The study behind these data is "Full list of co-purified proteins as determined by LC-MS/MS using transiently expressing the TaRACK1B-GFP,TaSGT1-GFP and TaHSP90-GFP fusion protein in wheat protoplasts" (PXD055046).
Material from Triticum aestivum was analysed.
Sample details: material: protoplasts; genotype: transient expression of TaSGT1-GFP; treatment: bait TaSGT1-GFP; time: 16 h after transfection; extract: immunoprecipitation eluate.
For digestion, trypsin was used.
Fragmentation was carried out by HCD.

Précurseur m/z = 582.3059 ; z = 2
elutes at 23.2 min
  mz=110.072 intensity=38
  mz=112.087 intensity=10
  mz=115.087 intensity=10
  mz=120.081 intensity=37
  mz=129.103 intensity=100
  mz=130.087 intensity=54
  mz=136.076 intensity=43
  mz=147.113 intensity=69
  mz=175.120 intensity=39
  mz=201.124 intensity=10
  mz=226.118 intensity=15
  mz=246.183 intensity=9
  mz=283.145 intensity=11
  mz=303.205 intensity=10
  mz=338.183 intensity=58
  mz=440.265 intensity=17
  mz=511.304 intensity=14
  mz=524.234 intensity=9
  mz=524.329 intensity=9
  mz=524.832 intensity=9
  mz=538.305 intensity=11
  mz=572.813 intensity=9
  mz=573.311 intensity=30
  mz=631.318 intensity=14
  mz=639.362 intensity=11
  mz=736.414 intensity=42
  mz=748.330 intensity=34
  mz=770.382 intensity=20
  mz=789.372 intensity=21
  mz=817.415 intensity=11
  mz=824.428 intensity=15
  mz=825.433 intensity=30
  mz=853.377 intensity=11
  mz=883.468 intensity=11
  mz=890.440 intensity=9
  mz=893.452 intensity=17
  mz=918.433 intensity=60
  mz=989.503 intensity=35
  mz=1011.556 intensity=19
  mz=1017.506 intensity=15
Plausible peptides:
1. ERFEGELGVK - 0.90
Mods: none; Chemical formula: C51H82N14O17; Calculated monoisotopic mass: 1162.5982 Da; Mass error: -0.9 ppm; Matched intensity: 44%; Backbone bonds with an ion: 4 of 9
Peaks accounted for: imm. R-NH3 at 112.087, imm. F at 120.081, y1-H2O at 129.103, y1-NH3 at 130.087, y1 at 147.113, y2 at 246.183, y3 at 303.205, p-H2O^2 at 573.311, b6 at 748.330, a8 at 890.440, b8 at 918.433, b9 at 1017.506